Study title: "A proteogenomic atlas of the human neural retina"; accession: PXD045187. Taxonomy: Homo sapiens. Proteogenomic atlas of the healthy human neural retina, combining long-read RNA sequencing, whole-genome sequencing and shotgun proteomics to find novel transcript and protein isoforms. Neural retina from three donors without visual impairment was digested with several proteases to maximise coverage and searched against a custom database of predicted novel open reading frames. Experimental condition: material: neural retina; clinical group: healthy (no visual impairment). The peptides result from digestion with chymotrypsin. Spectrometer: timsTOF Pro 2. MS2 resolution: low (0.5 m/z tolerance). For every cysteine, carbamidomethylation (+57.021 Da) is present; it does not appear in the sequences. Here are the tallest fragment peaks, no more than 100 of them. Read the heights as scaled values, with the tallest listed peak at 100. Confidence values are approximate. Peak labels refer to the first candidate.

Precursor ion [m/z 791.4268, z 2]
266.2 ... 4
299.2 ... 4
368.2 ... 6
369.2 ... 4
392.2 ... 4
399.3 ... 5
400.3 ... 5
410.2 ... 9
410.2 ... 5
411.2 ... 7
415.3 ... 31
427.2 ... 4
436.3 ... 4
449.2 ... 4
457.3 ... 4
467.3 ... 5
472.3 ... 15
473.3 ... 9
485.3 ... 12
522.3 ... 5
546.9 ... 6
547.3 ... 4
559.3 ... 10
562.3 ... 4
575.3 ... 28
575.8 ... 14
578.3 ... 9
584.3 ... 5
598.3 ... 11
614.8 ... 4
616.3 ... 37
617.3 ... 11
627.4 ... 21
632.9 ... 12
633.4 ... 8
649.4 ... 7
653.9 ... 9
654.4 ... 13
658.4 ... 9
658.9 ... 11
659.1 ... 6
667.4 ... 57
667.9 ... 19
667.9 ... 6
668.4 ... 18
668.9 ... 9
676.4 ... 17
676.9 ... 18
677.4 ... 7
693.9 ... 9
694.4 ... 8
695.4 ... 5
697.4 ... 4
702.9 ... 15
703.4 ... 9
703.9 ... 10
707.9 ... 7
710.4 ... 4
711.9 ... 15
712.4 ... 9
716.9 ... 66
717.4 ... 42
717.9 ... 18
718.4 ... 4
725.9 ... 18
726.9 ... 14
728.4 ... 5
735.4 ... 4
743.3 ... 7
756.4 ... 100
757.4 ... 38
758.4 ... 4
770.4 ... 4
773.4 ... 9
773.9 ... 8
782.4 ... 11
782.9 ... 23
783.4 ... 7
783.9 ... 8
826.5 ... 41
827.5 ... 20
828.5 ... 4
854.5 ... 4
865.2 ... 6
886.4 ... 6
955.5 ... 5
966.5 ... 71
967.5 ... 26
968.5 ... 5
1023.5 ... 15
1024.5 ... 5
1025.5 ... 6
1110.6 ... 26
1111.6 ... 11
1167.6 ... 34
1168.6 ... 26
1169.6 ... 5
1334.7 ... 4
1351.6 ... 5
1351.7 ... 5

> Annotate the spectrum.
y4 at 415.3, y5 at 472.3, y6 at 559.3, y7 at 616.3, y9 at 826.5, y10 at 955.5, b3 at 399.3, b5 at 627.4, b6 at 756.4, b8 at 966.5, b9 at 1023.5, b10 at 1110.6, b11 at 1167.6, b12²⁺ at 632.9, b13 at 1351.6, b13²⁺ at 676.4, b14²⁺ at 725.9, y7-H2O at 598.3, b13-NH3 at 1334.7, a6 at 728.4, prec-H2O²⁺ at 782.4, y7 isotope at 617.3, b6 isotope at 757.4, y9 isotope at 827.5, b8 isotope at 967.5, b9 isotope at 1024.5, b10 isotope at 1111.6, b11 isotope at 1168.6

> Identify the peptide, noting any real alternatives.
RLEVEEPLGSGPSVL (99%)

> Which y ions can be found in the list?
y4, y5, y6, y7, y9 and y10.

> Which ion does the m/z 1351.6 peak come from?
Peak m/z 1351.6 -> b13: the first 13 residues (RLEVEEPLGSGPS), charge 1+.